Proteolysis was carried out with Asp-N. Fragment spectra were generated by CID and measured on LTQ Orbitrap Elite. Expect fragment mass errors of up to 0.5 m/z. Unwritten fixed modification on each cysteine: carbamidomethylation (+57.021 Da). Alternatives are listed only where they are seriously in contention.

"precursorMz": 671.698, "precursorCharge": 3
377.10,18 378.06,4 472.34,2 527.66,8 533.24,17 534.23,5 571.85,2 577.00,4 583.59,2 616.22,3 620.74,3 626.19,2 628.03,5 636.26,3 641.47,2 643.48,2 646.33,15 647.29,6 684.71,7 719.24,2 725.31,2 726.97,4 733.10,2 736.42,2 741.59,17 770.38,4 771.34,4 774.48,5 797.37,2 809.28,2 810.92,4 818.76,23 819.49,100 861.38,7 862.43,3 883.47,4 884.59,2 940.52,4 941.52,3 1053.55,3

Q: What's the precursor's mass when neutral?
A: The expression (m/z − 1.00728) × 3 evaluates to 2012.072 Da.

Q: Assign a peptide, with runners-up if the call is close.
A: DEGKNIILGIVSQLRPNM(+15.99)
Confidence: 0.99

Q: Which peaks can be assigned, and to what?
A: 818.76 -> b15 2+; 377.10 -> y3; 533.24 -> y4; 646.33 -> y5; 527.66 -> b10 2+; 861.38 -> y7; 647.29 -> y5 isotope; 774.48 -> y6; 534.23 -> y4 isotope; 577.00 -> b11 2+; 940.52 -> b9; 378.06 -> y3 isotope; 770.38 -> b7; 883.47 -> b8; 862.43 -> y7 isotope; 1053.55 -> b10; 941.52 -> b9 isotope; 884.59 -> b8 isotope